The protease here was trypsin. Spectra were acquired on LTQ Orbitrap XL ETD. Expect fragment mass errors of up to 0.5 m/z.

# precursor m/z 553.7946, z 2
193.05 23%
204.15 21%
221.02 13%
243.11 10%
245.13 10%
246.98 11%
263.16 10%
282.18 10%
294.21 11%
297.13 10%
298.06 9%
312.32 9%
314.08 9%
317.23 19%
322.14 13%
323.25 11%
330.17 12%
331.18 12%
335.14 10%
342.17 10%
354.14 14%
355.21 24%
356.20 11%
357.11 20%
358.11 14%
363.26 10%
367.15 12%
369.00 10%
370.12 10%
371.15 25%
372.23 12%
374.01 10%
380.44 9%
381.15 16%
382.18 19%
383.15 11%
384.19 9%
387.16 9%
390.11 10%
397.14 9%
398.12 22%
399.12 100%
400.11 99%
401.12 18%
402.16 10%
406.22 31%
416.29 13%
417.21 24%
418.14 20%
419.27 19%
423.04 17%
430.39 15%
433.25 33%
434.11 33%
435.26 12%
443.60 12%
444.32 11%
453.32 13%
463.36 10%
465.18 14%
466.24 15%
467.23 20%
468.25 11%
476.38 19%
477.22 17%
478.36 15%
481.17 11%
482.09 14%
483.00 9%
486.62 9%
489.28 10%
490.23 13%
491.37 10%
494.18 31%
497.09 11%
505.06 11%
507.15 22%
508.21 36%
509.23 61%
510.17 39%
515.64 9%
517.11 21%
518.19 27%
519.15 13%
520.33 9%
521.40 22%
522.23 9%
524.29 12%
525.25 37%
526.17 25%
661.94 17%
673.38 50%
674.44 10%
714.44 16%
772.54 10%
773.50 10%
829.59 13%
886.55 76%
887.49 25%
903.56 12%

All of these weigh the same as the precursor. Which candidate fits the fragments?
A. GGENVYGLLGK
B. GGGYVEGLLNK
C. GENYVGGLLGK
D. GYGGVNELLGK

Candidate D.

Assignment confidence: confident
Assigned peaks: 204.15 (y(2)) | 317.23 (y(3)) | 430.39 (y(4)) | 673.38 (y(6)) | 772.54 (y(7)) | 829.59 (y(8)) | 886.55 (y(9)) | 525.25 (y(10)(2+)) | 221.02 (b(2)) | 335.14 (b(4)) | 903.56 (b(9)) | 193.05 (a(2)) | 674.44 (y(6) isotope) | 887.49 (y(9) isotope)